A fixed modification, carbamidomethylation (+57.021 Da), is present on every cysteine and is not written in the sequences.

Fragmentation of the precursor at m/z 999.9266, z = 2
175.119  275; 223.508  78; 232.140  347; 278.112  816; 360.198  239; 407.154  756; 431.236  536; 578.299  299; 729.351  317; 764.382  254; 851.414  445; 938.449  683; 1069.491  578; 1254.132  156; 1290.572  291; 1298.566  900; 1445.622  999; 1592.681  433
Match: YNEFFNDMSSWFAQGR
Assignment confidence: 99%
Modifications: none
Calculated monoisotopic mass: 1997.8366 Da
Mass error: +1.0 ppm
Explained intensity: 90%
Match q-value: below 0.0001
Organism: Pseudomonas putida
Observed mass: 1997.839 Da
Matched peaks: y_12+ (1445.622), y_11+ (1298.566), b_2+ (278.112), b_3+ (407.154), y_8+ (938.449), y_9+ (1069.491), y_4+ (431.236), y_7+ (851.414), y_13+ (1592.681), y_2+ (232.140), y_5+ (578.299), y_1+ (175.119), y_6+ (764.382), y_3+ (360.198)

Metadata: Sample source (organism): Pseudomonas putida KT2440. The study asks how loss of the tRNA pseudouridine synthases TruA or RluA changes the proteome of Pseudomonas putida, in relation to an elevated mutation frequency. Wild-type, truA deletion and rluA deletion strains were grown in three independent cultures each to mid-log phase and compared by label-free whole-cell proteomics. The sample: strain: PaW85 (KT2440 isogenic); material: whole cells; genotype: truA deletion; medium: M9 glucose + casamino acids; time: mid-log phase. Digested with trypsin. The mass spectrometer was LTQ Orbitrap XL.